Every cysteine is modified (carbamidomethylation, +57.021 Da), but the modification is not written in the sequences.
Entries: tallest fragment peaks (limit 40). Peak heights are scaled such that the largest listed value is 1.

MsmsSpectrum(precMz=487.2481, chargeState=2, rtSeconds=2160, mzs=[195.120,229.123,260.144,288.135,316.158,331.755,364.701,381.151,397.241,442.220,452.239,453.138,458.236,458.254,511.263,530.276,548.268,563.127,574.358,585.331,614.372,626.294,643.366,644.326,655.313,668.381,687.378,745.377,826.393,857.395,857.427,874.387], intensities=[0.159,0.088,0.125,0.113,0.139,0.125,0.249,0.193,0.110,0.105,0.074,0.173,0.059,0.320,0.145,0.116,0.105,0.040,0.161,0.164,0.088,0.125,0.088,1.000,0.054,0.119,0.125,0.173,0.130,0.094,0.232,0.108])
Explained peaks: 458.254 [y3], 644.326 [y4], 745.377 [y5], 229.123 [b2], 857.395 [y6-NH3]
Possible peptides:
1. VETWWPR	0.85
Modified residues: none | Precursor mass error: -0.1 ppm | Matched intensity: 33% | Bonds covered: 3 of 6 | Measured neutral mass: 972.482 Da | Residues the ladder does not order: V1-E2, W5-R7

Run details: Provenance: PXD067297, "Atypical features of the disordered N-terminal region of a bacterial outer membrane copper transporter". Taxonomy: Caulobacter vibrioides NA1000. Experimental condition: strain: NA1000; medium: PYE. The protease used was trypsin. Recorded on timsTOF Pro.